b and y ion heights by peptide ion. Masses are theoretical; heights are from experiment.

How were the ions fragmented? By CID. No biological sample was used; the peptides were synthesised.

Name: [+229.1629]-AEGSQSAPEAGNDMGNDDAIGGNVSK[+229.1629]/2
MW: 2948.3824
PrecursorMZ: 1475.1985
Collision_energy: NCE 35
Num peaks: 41
430.250 6 b2
463.308 12 y2
487.271 3 b3
562.376 4 y3
574.303 9 b4
676.419 6 y4
702.362 24 b5
733.441 9 y5
789.394 46 b6
790.462 58 y6
860.431 77 b7
896.920 3 y16^2
903.546 25 y7
957.484 7 b8
974.583 100 y8
996.960 1 y18^2
1045.487 8 y19^2
1081.005 2 y20^2
1086.526 48 b9
1089.610 65 y9
1157.564 26 b10
1188.550 2 y22^2
1204.637 10 y10
1214.585 7 b11
1232.066 5 y23^2
1318.680 13 y11
1325.098 2 y25^2
1328.628 17 b12
1375.702 26 y12
1443.655 75 b13
1506.742 71 y13
1574.695 11 b14
1621.769 16 y14
1631.717 7 b15
1735.812 4 y15
1745.760 8 b16
1792.833 36 y16
1860.787 29 b17
1863.870 26 y17
1975.814 56 b18
1992.913 1 y18

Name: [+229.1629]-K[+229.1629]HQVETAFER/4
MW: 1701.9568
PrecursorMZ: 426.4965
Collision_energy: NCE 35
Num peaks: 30
175.119 18 y1
226.119 4 y3^2
242.167 2 b2^3
261.637 4 y4^2
284.853 49 b3^3
294.218 4 b1^2
304.162 11 y2
312.161 10 y5^2
317.876 64 b4^3
360.890 100 b5^3
362.747 73 b2^2
372.853 11 y9^3
376.682 20 y6^2
394.573 33 b6^3
418.252 100 b7^3
426.776 6 b3^2
451.230 41 y3
467.275 4 b8^3
476.311 27 b4^2
490.246 9 y8^2
510.289 15 b9^3
522.267 22 y4
540.832 22 b5^2
558.775 1 y9^2
587.428 3 b1
591.356 12 b6^2
623.315 30 y5
626.874 9 b7^2
700.409 1 b8^2
752.357 22 y6

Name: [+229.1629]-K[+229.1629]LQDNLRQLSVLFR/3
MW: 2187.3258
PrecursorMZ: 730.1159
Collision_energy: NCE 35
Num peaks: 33
294.218 2 b1^2
322.187 1 y2
350.760 2 b2^2
414.789 4 b3^2
435.271 4 y3
472.302 14 b4^2
509.811 2 y8^2
529.324 6 b5^2
534.340 2 y4
566.353 3 y9^2
585.866 11 b6^2
587.428 11 b1
621.372 7 y5
623.375 100 y10^2
663.917 9 b7^2
680.888 3 y11^2
700.512 11 b2
734.456 2 y6
744.918 3 y12^2
784.488 4 b9^2
801.460 10 y13^2
828.004 10 b10^2
828.571 9 b3
862.515 11 y7
877.538 21 b11^2
934.080 36 b12^2
943.598 58 b4
1007.614 44 b13^2
1018.616 5 y8
1057.641 2 b5
1131.700 2 y9
1170.725 2 b6
1245.743 2 y10

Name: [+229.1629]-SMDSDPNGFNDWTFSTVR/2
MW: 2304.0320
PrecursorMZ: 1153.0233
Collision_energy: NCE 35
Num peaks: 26
448.243 2 b2
462.267 1 y4
563.270 29 b3
609.336 2 y5
650.302 4 b4
710.383 3 y6
765.329 100 b5
862.381 2 b6
896.462 46 y7
976.424 4 b7
994.926 2 y17^2
1011.489 4 y8
1033.446 2 b8
1125.532 14 y9
1180.514 3 b9
1272.601 3 y10
1294.557 3 b10
1329.622 5 y11
1409.584 24 b11
1443.665 1 y12
1540.718 97 y13
1595.663 2 b12
1655.745 2 y14
1742.777 12 y15
1843.780 1 b14
1857.804 1 y16

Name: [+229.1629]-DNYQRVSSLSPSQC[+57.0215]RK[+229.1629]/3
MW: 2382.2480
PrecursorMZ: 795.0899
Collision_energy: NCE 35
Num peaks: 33
345.197 32 b1
376.276 42 y1
453.735 11 b5^2
502.779 26 y6^2
532.377 5 y2
546.295 16 y7^2
546.785 5 b7^2
590.301 11 b8^2
602.837 16 y8^2
622.303 16 b3
646.843 26 b9^2
690.359 58 b10^2
692.407 11 y3
739.403 42 y11^2
750.362 26 b4
782.402 16 b12^2
817.454 11 y12^2
820.466 11 y4
846.431 11 b13^2
881.483 11 y13^2
906.463 11 b5
907.498 11 y5
926.446 11 b14^2
963.015 11 y14^2
1004.551 100 y6
1005.531 37 b6
1020.036 63 y15^2
1091.583 16 y7
1092.564 16 b7
1291.699 5 y9
1292.680 5 b9
1378.731 5 y10
1379.712 11 b10

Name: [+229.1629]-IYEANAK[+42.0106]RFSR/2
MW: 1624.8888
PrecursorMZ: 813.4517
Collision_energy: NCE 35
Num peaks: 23
343.254 14 b1
409.219 2 y3
496.275 5 y8^2
506.318 8 b2
531.295 2 b7^2
565.320 2 y4
609.346 6 b8^2
635.360 25 b3
642.328 3 y10^2
682.880 5 b9^2
706.397 5 b4
726.396 18 b10^2
735.426 100 y5
806.463 7 y6
820.440 4 b5
891.477 7 b6
920.506 2 y7
991.543 16 y8
1061.583 7 b7
1120.586 2 y9
1217.684 3 b8
1283.649 4 y10
1451.784 12 b10